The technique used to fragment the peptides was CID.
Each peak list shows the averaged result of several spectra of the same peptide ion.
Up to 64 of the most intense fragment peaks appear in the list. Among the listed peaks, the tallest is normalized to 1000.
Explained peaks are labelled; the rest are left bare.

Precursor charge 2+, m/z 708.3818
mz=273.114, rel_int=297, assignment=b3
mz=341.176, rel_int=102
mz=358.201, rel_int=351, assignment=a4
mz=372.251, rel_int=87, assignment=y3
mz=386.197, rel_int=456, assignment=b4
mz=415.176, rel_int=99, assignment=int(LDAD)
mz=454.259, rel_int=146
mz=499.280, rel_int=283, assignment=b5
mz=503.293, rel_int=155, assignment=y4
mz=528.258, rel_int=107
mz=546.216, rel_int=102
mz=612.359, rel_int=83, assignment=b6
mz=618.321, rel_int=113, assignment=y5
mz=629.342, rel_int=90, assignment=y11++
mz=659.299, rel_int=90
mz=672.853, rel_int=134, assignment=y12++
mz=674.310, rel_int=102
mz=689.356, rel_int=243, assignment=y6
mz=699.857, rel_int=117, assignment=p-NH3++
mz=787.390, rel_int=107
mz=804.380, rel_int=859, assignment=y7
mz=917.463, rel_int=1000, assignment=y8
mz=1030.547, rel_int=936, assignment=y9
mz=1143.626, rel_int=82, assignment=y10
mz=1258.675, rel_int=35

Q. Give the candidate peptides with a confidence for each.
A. ASNILLDADMKPK (almost certain, 99%)

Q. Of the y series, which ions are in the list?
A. y3, y4, y5, y6, y7, y8, y9, y10, y11 and y12.

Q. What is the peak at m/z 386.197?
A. That's b4 at m/z 386.197, in other words the first 4 residues (ASNI), charge 1+.

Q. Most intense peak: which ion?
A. m/z 917.463 = y8; the last 8 residues (LDADMKPK), charge 1+.